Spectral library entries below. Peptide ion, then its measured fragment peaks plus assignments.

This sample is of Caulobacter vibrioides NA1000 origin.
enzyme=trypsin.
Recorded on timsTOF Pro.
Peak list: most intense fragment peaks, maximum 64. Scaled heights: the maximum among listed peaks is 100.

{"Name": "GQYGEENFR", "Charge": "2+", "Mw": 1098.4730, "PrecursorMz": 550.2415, "ms2": [[1100.546, 100.0], [838.405, 59.5], [751.336, 59.3, "y6"], [987.459, 54.4], [694.306, 33.9, "y5"], [914.393, 26.4, "y7"], [565.271, 22.0, "y4"], [527.259, 13.3], [235.151, 11.8], [320.168, 11.7], [710.346, 11.7], [781.379, 10.8], [639.312, 10.5], [234.121, 9.6], [349.155, 9.3, "b3"], [436.228, 8.4, "y3"], [542.227, 7.1], [895.382, 6.7], [391.204, 4.7], [823.315, 4.5], [512.733, 4.3, "y8-H2O 2+"], [263.144, 4.2], [625.308, 4.2], [523.254, 3.7], [360.146, 3.5], [363.172, 3.3], [733.341, 3.3], [434.246, 3.1], [559.232, 3.1], [835.381, 3.0], [926.438, 3.0], [305.131, 2.9], [676.308, 2.9, "y5-H2O"], [248.111, 2.8], [247.107, 2.6], [507.716, 2.6], [476.249, 2.6], [565.247, 2.4], [404.200, 2.4], [235.099, 2.3], [539.784, 2.3], [463.709, 2.2], [355.124, 2.2], [360.155, 2.2], [445.241, 2.2], [486.701, 2.2], [536.232, 2.2], [535.264, 2.0], [648.218, 2.0], [494.755, 2.0], [672.263, 2.0], [335.169, 1.9], [652.284, 1.9], [881.416, 1.9], [440.181, 1.8], [322.185, 1.8, "y2"], [330.644, 1.8], [513.225, 1.8, "y8-NH3 2+"], [536.276, 1.8], [304.126, 1.8], [307.100, 1.7], [407.157, 1.7], [476.222, 1.7], [488.236, 1.7]]}
Conf.: 0.99

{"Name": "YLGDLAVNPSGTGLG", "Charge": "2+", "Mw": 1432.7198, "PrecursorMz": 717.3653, "ms2": [[588.298, 100.0, "y7"], [1227.598, 45.9, "b13-H2O"], [633.323, 39.6, "b6"], [702.342, 32.3, "y8"], [1431.666, 30.2], [732.391, 26.7, "b7"], [449.200, 24.5, "b4"], [1245.616, 20.0, "b13"], [514.227, 19.9], [846.434, 19.6, "b8"], [249.160, 19.1, "a2"], [1236.597, 15.6], [828.413, 15.2, "b8-H2O"], [570.285, 14.6, "y7-H2O"], [1188.593, 11.5, "b12"], [601.301, 10.6], [343.159, 10.2, "int PSGT"], [485.263, 9.7], [1227.590, 9.3], [609.295, 9.2], [535.299, 8.5], [457.201, 8.3], [520.242, 8.0], [704.414, 7.8], [684.332, 7.4, "y8-H2O"], [503.237, 7.2], [395.123, 7.2], [562.282, 7.2, "b5"], [623.304, 7.2], [627.316, 6.9], [628.314, 6.9], [872.456, 6.7, "y10"], [595.281, 6.5], [683.366, 6.5], [818.438, 6.3, "a8"], [562.661, 6.2], [300.155, 6.2, "int DLA"], [334.175, 6.0, "b3"], [705.385, 6.0], [513.264, 5.8, "int PSGTGL"], [969.473, 5.8], [666.318, 5.7], [250.115, 5.5], [518.267, 5.5], [539.274, 5.4], [400.222, 5.4], [397.154, 5.3], [708.854, 5.3, "p-NH3 2+"], [830.423, 5.2], [848.445, 5.1], [511.730, 5.1], [635.357, 5.0], [730.342, 5.0], [665.358, 4.9], [416.208, 4.8], [1217.620, 4.8, "a13"], [605.324, 4.7, "a6"], [330.143, 4.7], [382.171, 4.7], [667.368, 4.7], [658.344, 4.6], [1082.540, 4.6, "y12-H2O"], [732.415, 4.5], [357.156, 4.4]]}
Conf.: 0.99

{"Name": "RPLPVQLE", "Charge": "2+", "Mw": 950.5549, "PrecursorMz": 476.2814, "ms2": [[691.423, 100.0, "b6"], [563.364, 76.4, "b5"], [535.370, 48.3, "a5"], [367.242, 46.0, "b3"], [804.508, 27.7, "b7"], [663.432, 23.9], [776.510, 18.0, "a7"], [803.452, 16.4], [254.159, 12.0, "b2"], [261.143, 8.3, "y2"], [580.785, 8.3], [346.715, 6.0], [823.387, 5.8], [540.246, 5.3], [441.812, 5.2], [639.307, 5.0], [621.319, 4.8], [607.320, 4.6], [518.341, 4.5], [759.510, 4.2], [268.191, 4.1], [237.131, 4.0, "b2-NH3"], [760.579, 3.6], [640.292, 3.5], [649.369, 3.5], [321.247, 3.5], [467.194, 3.5], [568.298, 3.5, "y5-NH3"], [333.680, 3.4], [453.725, 3.4], [312.675, 3.3], [339.245, 3.3, "a3"], [892.392, 3.3], [402.651, 3.3], [501.101, 3.3], [690.321, 3.3], [263.194, 3.1], [564.345, 3.0], [276.098, 3.0], [372.196, 3.0], [438.262, 3.0], [338.202, 2.9], [402.715, 2.9], [545.353, 2.9, "b5-H2O"], [642.305, 2.9], [337.704, 2.9, "b6-NH3 2+"], [481.289, 2.9], [420.301, 2.8], [439.274, 2.8], [464.293, 2.8, "b4"], [542.240, 2.8], [592.237, 2.8], [684.363, 2.8], [238.158, 2.8], [324.197, 2.7], [675.396, 2.7], [326.179, 2.7], [485.221, 2.7], [547.393, 2.6], [682.348, 2.6], [281.109, 2.6], [304.157, 2.6], [512.236, 2.6], [300.193, 2.5]]}
Conf.: 0.98

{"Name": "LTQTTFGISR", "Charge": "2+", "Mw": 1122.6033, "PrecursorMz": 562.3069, "ms2": [[781.417, 100.0, "y7"], [909.477, 68.2, "y8"], [680.372, 54.1, "y6"], [579.323, 50.7, "y5"], [432.254, 38.3, "y4"], [891.466, 38.2, "y8-H2O"], [992.513, 21.4, "y9-H2O"], [1010.525, 15.4, "y9"], [891.453, 13.5], [1106.606, 11.0], [553.302, 10.9, "p-H2O 2+"], [1123.605, 9.6, "p"], [909.510, 7.8], [1088.583, 7.7], [497.249, 7.6, "y9-NH3 2+"], [446.242, 7.5, "y8-H2O 2+"], [1003.486, 6.7], [325.182, 6.5, "b3-H2O"], [488.252, 6.1], [375.236, 5.9, "y3"], [932.445, 5.4], [506.261, 5.3, "y9 2+ isotope"], [505.761, 5.1, "y9 2+"], [957.477, 5.0], [909.444, 4.9], [737.393, 4.4], [518.221, 4.4], [527.278, 4.4, "b5-H2O"], [433.209, 4.1], [444.243, 4.1, "b4"], [763.408, 3.9, "y7-H2O"], [873.453, 3.7], [414.197, 3.7], [262.147, 3.6], [262.153, 3.6, "y2"], [544.796, 3.1], [461.203, 2.9], [827.392, 2.9], [314.135, 2.9], [544.293, 2.9], [501.252, 2.8], [428.220, 2.8], [1020.509, 2.5], [509.276, 2.5], [475.248, 2.3], [296.122, 2.3], [662.362, 2.3, "y6-H2O"], [510.759, 2.3], [745.394, 2.2], [630.306, 2.2], [252.094, 2.0], [1070.603, 2.0], [656.340, 1.9], [245.122, 1.8, "y2-NH3"], [313.145, 1.8], [426.236, 1.8, "b4-H2O"], [397.183, 1.8], [1021.541, 1.7], [564.257, 1.7], [340.691, 1.7, "y6 2+"], [230.112, 1.7, "int TQ"], [399.217, 1.7], [531.291, 1.7], [873.444, 1.6]]}
Conf.: 0.99

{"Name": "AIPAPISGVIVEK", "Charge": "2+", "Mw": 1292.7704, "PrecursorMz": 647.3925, "ms2": [[941.565, 100.0, "y9"], [1110.661, 66.3], [555.329, 45.6, "y11 2+"], [731.432, 20.4, "y7"], [1012.597, 14.0, "y10"], [1109.665, 13.0, "y11"], [757.427, 11.8], [970.580, 7.8], [1078.537, 6.9], [969.583, 6.2], [848.477, 6.0], [944.581, 5.9], [751.431, 5.8], [441.270, 5.5, "int VIVE"], [476.244, 5.1], [844.505, 4.9, "y8"], [542.342, 4.7], [649.331, 3.7], [854.513, 3.5], [705.880, 3.2], [839.470, 3.1], [848.486, 3.1], [451.273, 3.1], [554.350, 3.0], [269.117, 3.0], [414.287, 2.9], [643.390, 2.9], [428.754, 2.7], [952.568, 2.7], [963.509, 2.6], [379.237, 2.6], [610.816, 2.6], [668.422, 2.5], [645.370, 2.5], [640.881, 2.4], [844.523, 2.3], [298.174, 2.3, "int PIS"], [316.165, 2.3], [470.252, 2.3], [639.326, 2.3], [477.290, 2.2], [317.221, 2.1], [367.227, 2.1], [762.331, 2.1], [609.326, 2.1], [1018.551, 2.0], [303.072, 2.0], [709.292, 2.0], [735.435, 2.0], [320.190, 1.9], [542.764, 1.9], [411.192, 1.9], [587.368, 1.9, "y5"], [623.376, 1.9], [575.341, 1.8], [502.694, 1.8], [554.756, 1.8], [479.247, 1.7], [487.277, 1.7], [941.607, 1.7], [355.706, 1.7], [411.729, 1.7], [483.732, 1.7], [568.302, 1.7]]}
Conf.: 0.99